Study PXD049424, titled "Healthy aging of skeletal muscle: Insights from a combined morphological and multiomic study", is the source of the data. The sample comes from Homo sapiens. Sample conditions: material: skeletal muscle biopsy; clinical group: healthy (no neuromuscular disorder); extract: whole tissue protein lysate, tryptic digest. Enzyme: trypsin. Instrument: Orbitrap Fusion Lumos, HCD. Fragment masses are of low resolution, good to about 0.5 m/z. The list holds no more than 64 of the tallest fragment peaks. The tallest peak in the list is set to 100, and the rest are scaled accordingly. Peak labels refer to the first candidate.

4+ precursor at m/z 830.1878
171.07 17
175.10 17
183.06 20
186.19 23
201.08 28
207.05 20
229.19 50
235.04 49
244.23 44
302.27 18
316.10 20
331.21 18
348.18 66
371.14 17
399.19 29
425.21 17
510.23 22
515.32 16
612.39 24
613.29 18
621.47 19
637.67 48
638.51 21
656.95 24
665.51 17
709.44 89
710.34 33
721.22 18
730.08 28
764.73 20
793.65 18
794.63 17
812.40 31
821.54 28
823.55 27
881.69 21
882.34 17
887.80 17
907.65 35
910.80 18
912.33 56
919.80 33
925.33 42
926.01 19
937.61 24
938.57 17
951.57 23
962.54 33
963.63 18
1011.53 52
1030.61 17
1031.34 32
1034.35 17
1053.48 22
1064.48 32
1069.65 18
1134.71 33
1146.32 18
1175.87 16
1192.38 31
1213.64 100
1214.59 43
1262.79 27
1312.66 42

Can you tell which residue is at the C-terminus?
K = lysine.

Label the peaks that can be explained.
244.23 [y(2)] | 331.21 [y(3)] | 515.32 [y(5)] | 612.39 [y(6)] | 709.44 [y(7)] | 823.55 [y(8)] | 951.57 [y(9)] | 1064.48 [y(10)] | 665.51 [y(12)^2+] | 1146.32 [y(20)^2+] | 764.73 [y(20)^3+] | 887.80 [y(23)^3+] | 925.33 [y(24)^3+] | 1030.61 [y(27)^3+] | 229.19 [b(2)] | 316.10 [b(3)] | 399.19 [b(4)-H2O] | 201.08 [a(2)] | 710.34 [y(7) isotope]

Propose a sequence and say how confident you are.
LDSTQLQQLHNQVLLEQHQLQNPPPSSPK
Match confidence: very high

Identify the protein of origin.
Myopalladin (MYPN, Q86TC9), residues 658 to 686.

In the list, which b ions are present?
b2 and b3.